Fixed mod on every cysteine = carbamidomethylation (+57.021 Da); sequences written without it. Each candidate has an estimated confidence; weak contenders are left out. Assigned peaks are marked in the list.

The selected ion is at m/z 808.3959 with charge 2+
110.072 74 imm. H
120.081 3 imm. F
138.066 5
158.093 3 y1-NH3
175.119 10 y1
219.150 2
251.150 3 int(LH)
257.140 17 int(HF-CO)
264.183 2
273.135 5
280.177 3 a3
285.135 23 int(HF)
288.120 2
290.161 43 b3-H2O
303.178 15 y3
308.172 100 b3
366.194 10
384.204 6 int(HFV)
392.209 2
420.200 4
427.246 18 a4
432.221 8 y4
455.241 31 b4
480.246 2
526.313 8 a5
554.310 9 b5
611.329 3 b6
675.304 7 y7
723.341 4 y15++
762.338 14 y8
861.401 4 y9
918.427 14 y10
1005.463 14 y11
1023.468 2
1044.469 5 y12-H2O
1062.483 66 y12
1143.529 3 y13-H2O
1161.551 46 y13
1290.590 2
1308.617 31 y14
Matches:
  GLHFVGSGVSGGEEGAR: almost certain, 99%
PTMs: none | Molecular formula: C68H106N22O24 | Theoretical neutral mass: 1614.7750 Da | Error: +1.4 ppm | Matched intensity: 94% | Taxon: Neurospora crassa | Precursor neutral mass: 1614.777 Da

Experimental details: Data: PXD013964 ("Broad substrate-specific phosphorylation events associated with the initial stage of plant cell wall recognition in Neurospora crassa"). This one is from Neurospora crassa. Sample conditions: strain: FGSC 2489; genotype: wild type; medium: Vogel's salts, pre-grown on 2% sucrose; treatment: D-galacturonic acid + L-rhamnose; dose: 1 mM each; time: 2 minute. Digestion enzyme: trypsin. Measured on Q Exactive.